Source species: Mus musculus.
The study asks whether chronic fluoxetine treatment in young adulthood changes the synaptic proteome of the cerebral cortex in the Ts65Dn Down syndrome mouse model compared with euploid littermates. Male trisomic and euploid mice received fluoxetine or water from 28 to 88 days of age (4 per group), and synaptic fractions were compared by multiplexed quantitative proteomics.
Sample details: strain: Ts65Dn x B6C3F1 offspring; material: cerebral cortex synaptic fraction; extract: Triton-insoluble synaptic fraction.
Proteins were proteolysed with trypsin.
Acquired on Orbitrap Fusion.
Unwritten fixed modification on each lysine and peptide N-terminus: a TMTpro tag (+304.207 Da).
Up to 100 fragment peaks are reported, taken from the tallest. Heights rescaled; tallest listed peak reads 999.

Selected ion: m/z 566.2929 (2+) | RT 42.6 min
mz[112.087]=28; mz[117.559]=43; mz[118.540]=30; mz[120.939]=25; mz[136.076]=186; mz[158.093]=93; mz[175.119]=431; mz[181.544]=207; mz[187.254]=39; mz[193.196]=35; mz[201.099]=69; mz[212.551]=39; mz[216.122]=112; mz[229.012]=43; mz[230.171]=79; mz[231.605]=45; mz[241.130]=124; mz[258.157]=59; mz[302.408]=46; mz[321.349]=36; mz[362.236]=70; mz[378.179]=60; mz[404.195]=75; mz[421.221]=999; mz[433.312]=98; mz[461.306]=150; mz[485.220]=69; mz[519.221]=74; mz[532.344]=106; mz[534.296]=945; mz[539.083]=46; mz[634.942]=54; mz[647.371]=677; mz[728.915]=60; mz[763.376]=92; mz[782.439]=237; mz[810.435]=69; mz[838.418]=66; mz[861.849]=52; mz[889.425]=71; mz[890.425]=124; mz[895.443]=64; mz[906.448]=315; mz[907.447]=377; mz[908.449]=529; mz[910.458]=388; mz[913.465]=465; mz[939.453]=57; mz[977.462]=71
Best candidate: GVADYM(ox)R 99%
Mods: oxidation on M6 | Calculated mass: 1130.5715 Da | Mass error: -0.2 ppm | Share of listed intensity explained: 52% | Protein match: BTB/POZ domain-containing protein 17 (Btbd17, Q9DB72) | Protein positions: 153-159 | Protein's organism: Mus musculus | Residues whose order the peaks leave open: none
Interpreted peaks: 112.087 [imm R-NH3], 136.076 [imm Y], 158.093 [y1-NH3], 175.119 [y1], 258.157 [y2-CH4SO], 362.236 [b1], 421.221 [y3-CH4SO], 433.312 [a2], 461.306 [b2], 485.220 [y3], 532.344 [b3], 534.296 [p-CH4SO++], 647.371 [b4], 782.439 [a5], 810.435 [b5], 939.453 [b6-H2O]